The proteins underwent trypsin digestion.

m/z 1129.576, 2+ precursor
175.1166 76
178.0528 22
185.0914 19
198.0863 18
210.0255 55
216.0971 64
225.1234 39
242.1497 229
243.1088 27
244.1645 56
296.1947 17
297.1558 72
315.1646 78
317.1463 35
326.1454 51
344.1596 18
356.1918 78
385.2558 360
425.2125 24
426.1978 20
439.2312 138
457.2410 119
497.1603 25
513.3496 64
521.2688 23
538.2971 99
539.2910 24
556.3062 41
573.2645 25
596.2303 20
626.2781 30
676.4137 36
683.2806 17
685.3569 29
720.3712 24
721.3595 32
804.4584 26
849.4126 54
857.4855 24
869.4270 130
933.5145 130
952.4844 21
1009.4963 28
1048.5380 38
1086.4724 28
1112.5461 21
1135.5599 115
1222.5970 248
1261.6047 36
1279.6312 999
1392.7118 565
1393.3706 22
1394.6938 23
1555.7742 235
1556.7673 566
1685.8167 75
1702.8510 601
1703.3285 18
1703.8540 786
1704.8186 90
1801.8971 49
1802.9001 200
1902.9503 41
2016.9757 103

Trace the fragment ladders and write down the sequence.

Precursor record: m/z 1129.576 | charge 2+ | neutral mass 2257.137 Da.

The y series is read from the C-terminus and starts from water plus a proton (19.018):
y1 175.1166: +156.0988 = R
y3 385.2558: +210.1392 = a mass that would fit L/I + P
y4 513.3496: +128.0938 = K
y5 676.4137: +163.0641 = Y
y6 804.4584: +128.0447 = Q
y7 933.5145: +129.0561 = E
y8 1048.5380: +115.0235 = D
y9 1135.5599: +87.0219 = S
y10 1222.5970: +87.0371 = S
y11 1279.6312: +57.0342 = G
y12 1392.7118: +113.0806 = L/I
y13 1555.7742: +163.0624 = Y
y14 1702.8510: +147.0768 = F
y16 1902.9503: +200.0993 = a mass that would fit A + E, or L/I + S, or T + V
y17 2016.9757: +114.0254 = N
Remainder from the last y ion to MH+: 241.17 = a mass that would fit K + L/I

b ions in order from the N-terminus, measured from a proton (1.007):
b2 242.1497: +241.1424 = a mass that would fit L/I + Q
b3 356.1918: +114.0421 = N
b4 457.2410: +101.0492 = T
b5 556.3062: +99.0652 = V

These singly charged ions give only part of the sequence: {241.1424}NTVFYLGSSDEQYK{210.1392}R. I and L are not distinguished.

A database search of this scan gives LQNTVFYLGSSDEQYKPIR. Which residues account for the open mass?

241.1424: LQ, 241.143 by calculation
210.1392: PI, 210.137 by calculation
The whole peptide comes to 2257.138 Da, against 2257.137 measured.

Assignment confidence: very high, 99%
Peak assignments: 175.1166 (y1), 198.0863 (internal NT-H2O), 216.0971 (internal NT), 225.1234 (b2-NH3), 242.1497 (b2), 243.1088 (internal QN), 297.1558 (internal NTV-H2O), 315.1646 (internal NTV), 356.1918 (b3), 385.2558 (y3), 439.2312 (b4-H2O), 457.2410 (b4), 513.3496 (y4), 538.2971 (b5-H2O), 556.3062 (b5), 676.4137 (y5), 685.3569 (b6-H2O), 804.4584 (y6), 849.4126 (b7-NH3), 933.5145 (y7), 1048.5380 (y8), 1135.5599 (y9), 1222.5970 (y10), 1261.6047 (y11-H2O), 1279.6312 (y11), 1392.7118 (y12), 1555.7742 (y13), 1685.8167 (y14-NH3), 1702.8510 (y14), 1703.8540 (y14 M+1), 1801.8971 (y15), 1902.9503 (y16), 2016.9757 (y17)